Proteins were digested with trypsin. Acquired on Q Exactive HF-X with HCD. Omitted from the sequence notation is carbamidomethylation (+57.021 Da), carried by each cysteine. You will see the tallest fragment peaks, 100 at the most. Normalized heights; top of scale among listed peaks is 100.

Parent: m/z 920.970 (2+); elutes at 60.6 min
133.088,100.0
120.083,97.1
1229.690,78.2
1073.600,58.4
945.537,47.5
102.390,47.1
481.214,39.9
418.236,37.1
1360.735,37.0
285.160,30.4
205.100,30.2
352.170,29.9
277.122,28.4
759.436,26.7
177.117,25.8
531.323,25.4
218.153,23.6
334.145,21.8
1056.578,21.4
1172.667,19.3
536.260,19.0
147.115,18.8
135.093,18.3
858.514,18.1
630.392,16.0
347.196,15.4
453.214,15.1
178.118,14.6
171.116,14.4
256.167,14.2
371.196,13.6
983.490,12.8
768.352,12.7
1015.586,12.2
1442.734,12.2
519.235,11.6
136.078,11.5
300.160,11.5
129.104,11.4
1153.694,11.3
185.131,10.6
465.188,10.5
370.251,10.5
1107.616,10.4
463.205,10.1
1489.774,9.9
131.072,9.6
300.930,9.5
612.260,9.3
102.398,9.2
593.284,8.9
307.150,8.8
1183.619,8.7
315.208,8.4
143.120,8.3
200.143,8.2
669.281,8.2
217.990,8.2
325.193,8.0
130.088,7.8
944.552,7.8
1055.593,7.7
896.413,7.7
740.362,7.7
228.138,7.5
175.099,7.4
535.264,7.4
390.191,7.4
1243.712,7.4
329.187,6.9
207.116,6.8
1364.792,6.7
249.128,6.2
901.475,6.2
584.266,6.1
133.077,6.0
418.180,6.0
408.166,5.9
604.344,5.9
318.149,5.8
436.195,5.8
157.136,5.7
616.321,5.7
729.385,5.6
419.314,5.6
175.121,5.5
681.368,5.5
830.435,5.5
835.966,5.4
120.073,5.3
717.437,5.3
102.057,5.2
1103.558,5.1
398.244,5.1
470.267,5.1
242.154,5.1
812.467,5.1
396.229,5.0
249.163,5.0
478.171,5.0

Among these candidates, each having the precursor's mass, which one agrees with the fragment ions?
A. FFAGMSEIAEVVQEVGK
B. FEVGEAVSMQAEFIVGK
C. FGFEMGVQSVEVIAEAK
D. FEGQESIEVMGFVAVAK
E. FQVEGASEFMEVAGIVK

Best fit: C

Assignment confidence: 0.90
What each peak is: [(102.057, "immonium E"), (120.083, "immonium F"), (129.104, "y1-18"), (130.088, "y1-17"), (147.115, "y1"), (157.136, "internal IA-28"), (185.131, "internal IA"), (200.143, "y2-18"), (205.100, "b2"), (218.153, "y2"), (228.138, "internal VQ"), (249.128, "internal FE-28"), (277.122, "internal FE"), (285.160, "internal GVQ"), (329.187, "y3-18"), (334.145, "internal GFE"), (347.196, "y3"), (352.170, "b3"), (408.166, "internal FEM"), (418.236, "y4"), (463.205, "b4-18"), (465.188, "internal GFEM"), (481.214, "b4"), (531.323, "y5"), (584.266, "a5"), (612.260, "b5"), (630.392, "y6"), (669.281, "b6"), (759.436, "y7"), (768.352, "b7"), (896.413, "b8"), (945.537, "y9"), (1055.593, "y10-18"), (1056.578, "y10-17"), (1073.600, "y10"), (1172.667, "y11"), (1229.690, "y12"), (1360.735, "y13"), (1489.774, "y14")]